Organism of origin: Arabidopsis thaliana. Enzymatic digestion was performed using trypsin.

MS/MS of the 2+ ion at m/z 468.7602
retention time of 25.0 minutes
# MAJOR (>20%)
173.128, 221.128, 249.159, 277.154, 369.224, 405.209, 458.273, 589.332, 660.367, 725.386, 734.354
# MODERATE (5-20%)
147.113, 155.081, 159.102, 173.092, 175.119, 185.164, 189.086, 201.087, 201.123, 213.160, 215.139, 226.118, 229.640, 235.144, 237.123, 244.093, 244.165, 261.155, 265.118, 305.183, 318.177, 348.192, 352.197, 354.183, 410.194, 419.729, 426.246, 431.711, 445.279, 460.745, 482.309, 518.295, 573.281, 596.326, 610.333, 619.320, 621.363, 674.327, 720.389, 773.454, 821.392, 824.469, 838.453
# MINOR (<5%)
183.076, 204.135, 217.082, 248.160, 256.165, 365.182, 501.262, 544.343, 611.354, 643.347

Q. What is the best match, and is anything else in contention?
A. YLAAISGNK (confidence 0.99)

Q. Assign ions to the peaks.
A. 147.113: y1; 249.159: a2; 256.165: int LAA; 261.155: y2; 277.154: b2; 318.177: y3; 348.192: b3; 405.209: y4; 501.262: y5-NH3; 518.295: y5; 589.332: y6; 643.347: y7-NH3; 660.367: y7; 773.454: y8

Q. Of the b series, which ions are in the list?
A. b2 and b3.

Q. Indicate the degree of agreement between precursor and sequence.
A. m/z calculated: 468.7611. Resulting error: -1.9 ppm.